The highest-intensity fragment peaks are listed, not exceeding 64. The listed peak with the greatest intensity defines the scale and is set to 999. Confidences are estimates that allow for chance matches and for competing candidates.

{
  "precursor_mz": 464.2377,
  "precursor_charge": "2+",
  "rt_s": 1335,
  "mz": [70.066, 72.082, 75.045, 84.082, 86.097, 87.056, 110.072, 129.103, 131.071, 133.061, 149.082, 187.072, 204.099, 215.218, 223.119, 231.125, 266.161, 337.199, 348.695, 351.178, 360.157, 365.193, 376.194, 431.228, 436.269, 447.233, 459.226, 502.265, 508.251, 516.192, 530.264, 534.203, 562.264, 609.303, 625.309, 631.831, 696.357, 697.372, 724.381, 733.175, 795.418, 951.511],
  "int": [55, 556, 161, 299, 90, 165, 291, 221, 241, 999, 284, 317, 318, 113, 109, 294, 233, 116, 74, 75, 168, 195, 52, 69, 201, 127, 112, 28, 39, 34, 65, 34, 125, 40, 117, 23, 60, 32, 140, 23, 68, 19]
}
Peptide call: KHPDFVAN
Match confidence: fairly confident, 95%
PTMs: none | Chemical formula: C42H62N12O12 | Mass error: -0.2 ppm | Matched intensity: 58% | Protein: Endonuclease ALBA3 (ALBA3, Q8IJX8) | Residues: 100-107 | Neutral mass: 926.461 Da
Matched peaks: 133.061: y1, 204.099: y2, 266.161: b2, 625.309: b5, 724.381: b6, 795.418: b7, 187.072: y2-NH3, 360.157: PDF internal, 459.226: PDFV internal, 530.264: PDFVA internal, 70.066: imm(P), 72.082: imm(V), 84.082: imm(K-NH3), 87.056: imm(N), 110.072: imm(H)

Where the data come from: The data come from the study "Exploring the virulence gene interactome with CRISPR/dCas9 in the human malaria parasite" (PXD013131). The sample was taken from Plasmodium falciparum 3D7. Conditions of this sample: strain: 3D7. The proteins were cleaved with trypsin. MS instrument: Q Exactive HF-X | fragmentation: HCD.